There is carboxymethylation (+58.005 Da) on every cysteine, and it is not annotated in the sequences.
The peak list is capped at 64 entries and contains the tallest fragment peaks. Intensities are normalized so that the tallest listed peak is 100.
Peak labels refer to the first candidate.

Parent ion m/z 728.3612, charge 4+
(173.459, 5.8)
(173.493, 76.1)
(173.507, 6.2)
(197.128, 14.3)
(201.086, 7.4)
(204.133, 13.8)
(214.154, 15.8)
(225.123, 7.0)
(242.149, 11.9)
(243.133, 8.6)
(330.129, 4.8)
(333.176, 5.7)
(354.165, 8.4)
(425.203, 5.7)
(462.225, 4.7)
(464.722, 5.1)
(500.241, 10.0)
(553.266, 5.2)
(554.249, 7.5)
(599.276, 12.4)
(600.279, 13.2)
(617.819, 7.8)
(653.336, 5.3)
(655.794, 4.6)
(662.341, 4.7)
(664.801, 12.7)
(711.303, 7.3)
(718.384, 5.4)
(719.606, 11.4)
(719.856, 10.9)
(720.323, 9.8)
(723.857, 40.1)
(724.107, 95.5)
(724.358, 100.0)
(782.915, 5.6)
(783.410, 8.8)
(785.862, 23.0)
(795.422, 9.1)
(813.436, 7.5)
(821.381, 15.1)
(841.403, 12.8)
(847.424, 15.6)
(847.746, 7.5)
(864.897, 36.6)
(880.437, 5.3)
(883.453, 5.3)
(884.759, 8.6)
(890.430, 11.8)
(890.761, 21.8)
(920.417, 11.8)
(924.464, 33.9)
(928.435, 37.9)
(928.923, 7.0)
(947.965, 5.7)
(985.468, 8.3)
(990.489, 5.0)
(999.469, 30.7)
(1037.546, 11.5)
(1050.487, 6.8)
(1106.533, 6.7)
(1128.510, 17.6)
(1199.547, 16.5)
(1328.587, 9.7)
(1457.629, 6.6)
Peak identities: 201.086 (internal EA), 204.133 (y2), 214.154 (a2), 225.123 (b2-NH3), 242.149 (b2), 243.133 (internal LE), 330.129 (internal EAE), 333.176 (y3), 354.165 (b3-NH3), 425.203 (b4-NH3), 464.722 (y8²⁺), 500.241 (y9²⁺), 553.266 (b5-H2O), 554.249 (b5-NH3), 599.276 (y5), 600.279 (y11²⁺), 655.794 (y12-H2O²⁺), 662.341 (b12-NH3²⁺), 664.801 (y12²⁺), 718.384 (b13-H2O²⁺), 720.323 (y13-H2O²⁺), 723.857 (p-H2O⁴⁺), 724.107 (p-NH3⁴⁺), 724.358 (p-NH3⁴⁺ iso1), 782.915 (b14-H2O²⁺), 783.410 (b14-NH3²⁺), 785.862 (y14²⁺), 795.422 (b7-NH3), 821.381 (y15²⁺), 841.403 (y7), 847.424 (y23³⁺), 864.897 (y16²⁺), 883.453 (b16-NH3²⁺), 890.430 (y24³⁺), 890.761 (y24³⁺ iso1), 920.417 (y17-NH3²⁺), 924.464 (b8-NH3), 928.435 (y8), 928.923 (y17²⁺), 947.965 (b17-NH3²⁺), 985.468 (y18²⁺), 999.469 (y9), 1037.546 (b9-NH3), 1106.533 (y20²⁺), 1128.510 (y10), 1199.547 (y11), 1328.587 (y12), 1457.629 (y13)
Top hit: QLEAEKLELQSALEEAEASLEHEEGK (99%)
Intensity explained: 80% | Bond coverage: 18 of 25 | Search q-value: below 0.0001 | Observed mass: 2909.416 Da

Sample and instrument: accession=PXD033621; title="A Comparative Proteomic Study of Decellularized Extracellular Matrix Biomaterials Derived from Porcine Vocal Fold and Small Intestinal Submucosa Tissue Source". Taxon: Sus scrofa. Experimental condition: material: vocal fold; treatment: native (not decellularized). Proteins were subjected to digestion with trypsin. Data acquired on Orbitrap Fusion.